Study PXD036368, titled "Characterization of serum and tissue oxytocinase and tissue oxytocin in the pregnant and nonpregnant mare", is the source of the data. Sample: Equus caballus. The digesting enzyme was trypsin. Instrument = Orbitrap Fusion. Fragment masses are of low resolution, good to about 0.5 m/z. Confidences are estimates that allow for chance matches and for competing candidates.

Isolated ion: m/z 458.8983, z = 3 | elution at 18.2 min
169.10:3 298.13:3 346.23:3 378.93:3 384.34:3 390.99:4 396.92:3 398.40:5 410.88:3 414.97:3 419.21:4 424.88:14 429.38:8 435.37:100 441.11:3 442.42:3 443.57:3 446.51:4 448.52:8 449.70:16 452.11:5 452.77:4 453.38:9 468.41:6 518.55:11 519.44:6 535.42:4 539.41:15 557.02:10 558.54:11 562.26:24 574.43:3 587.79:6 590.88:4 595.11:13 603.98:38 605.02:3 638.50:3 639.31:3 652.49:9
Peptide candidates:
1. APEYSATHVFPR: 99%
Modifications: none; Theoretical neutral mass: 1373.6728 Da; Matched intensity: 51%; Backbone bonds with an ion: 6 of 11; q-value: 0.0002; Protein: Tubulin-specific chaperone D (TBCD, A0A9L0T322); Protein positions: 594-605; Taxon: Equus caballus; Measured neutral mass: 1373.673 Da
Matched peaks:
169.10 b2
298.13 b3
378.93 y6^2
419.21 y3
429.38 b8^2
435.37 y11^3
518.55 y4
539.41 y9^2
603.98 y10^2
652.49 y11^2